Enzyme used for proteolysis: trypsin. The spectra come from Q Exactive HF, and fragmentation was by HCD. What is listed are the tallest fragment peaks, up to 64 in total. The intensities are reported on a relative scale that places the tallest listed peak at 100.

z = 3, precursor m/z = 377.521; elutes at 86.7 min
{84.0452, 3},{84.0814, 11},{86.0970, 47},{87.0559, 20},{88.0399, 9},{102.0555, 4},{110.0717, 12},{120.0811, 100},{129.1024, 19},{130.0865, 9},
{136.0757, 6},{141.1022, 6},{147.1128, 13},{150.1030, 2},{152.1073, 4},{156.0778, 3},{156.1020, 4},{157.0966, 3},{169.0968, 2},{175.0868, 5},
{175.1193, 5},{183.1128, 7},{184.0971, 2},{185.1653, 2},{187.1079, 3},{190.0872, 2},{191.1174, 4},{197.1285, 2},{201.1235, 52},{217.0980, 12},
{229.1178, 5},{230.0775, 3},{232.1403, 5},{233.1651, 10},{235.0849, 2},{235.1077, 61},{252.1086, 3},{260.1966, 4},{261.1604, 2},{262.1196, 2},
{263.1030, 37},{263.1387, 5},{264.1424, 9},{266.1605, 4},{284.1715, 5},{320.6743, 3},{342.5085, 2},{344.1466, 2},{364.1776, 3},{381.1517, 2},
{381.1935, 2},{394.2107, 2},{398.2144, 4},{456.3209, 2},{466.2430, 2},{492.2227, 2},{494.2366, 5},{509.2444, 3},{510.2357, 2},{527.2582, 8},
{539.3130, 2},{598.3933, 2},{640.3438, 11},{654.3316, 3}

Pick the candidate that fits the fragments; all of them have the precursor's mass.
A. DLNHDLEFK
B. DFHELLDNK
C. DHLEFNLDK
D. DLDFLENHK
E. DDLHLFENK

D

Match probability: 0.99
Assigned peaks: 84.0452 = imm E-18; 84.0814 = imm K-17; 86.0970 = imm L/I; 87.0559 = imm N; 88.0399 = a1; 102.0555 = imm E; 110.0717 = imm H; 120.0811 = imm F; 129.1024 = y1-18; 130.0865 = y1-17; 147.1128 = y1; 201.1235 = a2; 229.1178 = b2; 233.1651 = int(FL-28); 235.1077 = int(DF-28); 252.1086 = int(NH); 261.1604 = int(FL); 263.1030 = int(DF); 266.1605 = y2-18; 284.1715 = y2; 320.6743 = y5(2+); 344.1466 = b3; 381.1517 = int(ENH); 381.1935 = y3-17; 394.2107 = y6(2+); 398.2144 = y3; 494.2366 = int(LENH); 509.2444 = y4-18; 510.2357 = y4-17; 527.2582 = y4; 640.3438 = y5